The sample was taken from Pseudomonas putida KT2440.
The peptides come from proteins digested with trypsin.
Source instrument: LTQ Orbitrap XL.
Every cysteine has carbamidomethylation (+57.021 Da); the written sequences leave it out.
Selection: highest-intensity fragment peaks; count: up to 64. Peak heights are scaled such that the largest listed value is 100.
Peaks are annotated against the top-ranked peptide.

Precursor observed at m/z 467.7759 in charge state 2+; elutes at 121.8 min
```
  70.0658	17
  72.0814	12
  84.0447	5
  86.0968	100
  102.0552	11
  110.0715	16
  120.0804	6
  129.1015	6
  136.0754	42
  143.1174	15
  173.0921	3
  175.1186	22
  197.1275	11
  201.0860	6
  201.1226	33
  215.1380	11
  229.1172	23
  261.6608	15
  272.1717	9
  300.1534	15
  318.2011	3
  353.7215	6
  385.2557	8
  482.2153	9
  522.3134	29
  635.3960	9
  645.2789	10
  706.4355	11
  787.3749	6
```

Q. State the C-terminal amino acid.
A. R, that is, arginine.

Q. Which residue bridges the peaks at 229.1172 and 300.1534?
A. The gap amounts to 71.0362; the matching residue is alanine (A) at residue mass 71.0371.

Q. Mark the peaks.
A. 175.1186 y1, 272.1717 y2, 385.2557 y3, 522.3134 y4, 261.6608 y4^2, 635.3960 y5, 318.2011 y5^2, 706.4355 y6, 353.7215 y6^2, 229.1172 b2, 300.1534 b3, 201.1226 a2, 70.0658 imm P, 86.0968 imm L/I, 110.0715 imm H

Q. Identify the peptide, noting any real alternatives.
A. DLALHLPR
Confidence: 99%
Not ruled out: nothing close

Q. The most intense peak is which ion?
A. m/z 86.0968 is assigned as imm L/I, that is, the immonium ion of leucine or isoleucine.